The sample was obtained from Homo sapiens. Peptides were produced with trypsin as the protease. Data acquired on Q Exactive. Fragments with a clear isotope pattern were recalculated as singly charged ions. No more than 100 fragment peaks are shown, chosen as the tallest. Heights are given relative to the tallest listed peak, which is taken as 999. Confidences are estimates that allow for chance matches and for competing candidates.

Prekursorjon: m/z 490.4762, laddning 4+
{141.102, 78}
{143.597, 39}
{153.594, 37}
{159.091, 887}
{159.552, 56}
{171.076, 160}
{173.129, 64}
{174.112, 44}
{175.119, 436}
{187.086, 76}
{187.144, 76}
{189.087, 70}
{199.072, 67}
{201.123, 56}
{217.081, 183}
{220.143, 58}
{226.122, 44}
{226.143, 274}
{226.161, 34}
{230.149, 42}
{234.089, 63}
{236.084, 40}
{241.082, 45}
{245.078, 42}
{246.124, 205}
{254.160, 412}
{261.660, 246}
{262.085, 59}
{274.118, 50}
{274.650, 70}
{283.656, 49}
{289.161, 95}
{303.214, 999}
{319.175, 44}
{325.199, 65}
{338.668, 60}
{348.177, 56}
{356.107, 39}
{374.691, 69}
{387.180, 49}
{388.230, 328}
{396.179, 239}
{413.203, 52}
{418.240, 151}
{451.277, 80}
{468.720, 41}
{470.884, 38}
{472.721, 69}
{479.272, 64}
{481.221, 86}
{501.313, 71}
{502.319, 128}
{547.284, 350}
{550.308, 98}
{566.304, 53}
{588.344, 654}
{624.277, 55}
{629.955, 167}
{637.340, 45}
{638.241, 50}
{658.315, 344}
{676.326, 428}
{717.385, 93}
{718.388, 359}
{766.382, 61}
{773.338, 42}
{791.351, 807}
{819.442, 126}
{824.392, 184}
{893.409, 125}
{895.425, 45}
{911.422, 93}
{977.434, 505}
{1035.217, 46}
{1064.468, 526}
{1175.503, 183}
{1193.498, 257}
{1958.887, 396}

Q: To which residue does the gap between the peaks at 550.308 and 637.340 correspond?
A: The gap comes to 87.032. The residue that fits is serine (S), residue mass 87.032.

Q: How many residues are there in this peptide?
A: It contains 16 residues.

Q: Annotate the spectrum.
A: y1 175.119, y2 303.214, y3 418.240, y4 547.284, y5 676.326, y5++ 338.668, y6 791.351, y6++ 396.179, y7 977.434, y8 1064.468, y9 1193.498, y15+++ 629.955, b3 325.199, b5 550.308, b6 637.340, b6++ 319.175, b7 766.382, b8 895.425, y2-NH3++ 143.597, y5-H2O 658.315, y6-H2O 773.338, y6-H2O++ 387.180, y9-H2O 1175.503, b7-H2O++ 374.691, a2 141.102, precursor 1958.887, internal SE-CO 189.087, internal SE-H2O 199.072, internal SE 217.081, internal DE 245.078, internal SW-CO 246.124, internal PR 254.160, internal SW 274.118, internal PRPQ 479.272, internal PRPQS 566.304, imm. W 159.091

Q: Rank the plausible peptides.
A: APRPQSEESWDEEDKR
Probability: 0.99

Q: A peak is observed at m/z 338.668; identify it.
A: The ion observed at m/z 338.668 is y5++. It represents the last 5 residues (EEDKR), charge 2+.

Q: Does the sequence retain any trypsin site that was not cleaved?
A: Yes, 1; the enzyme did not cut after K15.

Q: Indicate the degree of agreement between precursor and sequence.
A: Theoretical m/z 490.4764; mass error -0.5 ppm.

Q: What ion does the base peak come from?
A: Identity of m/z 303.214: y2 - the last 2 residues (KR), charge 1+.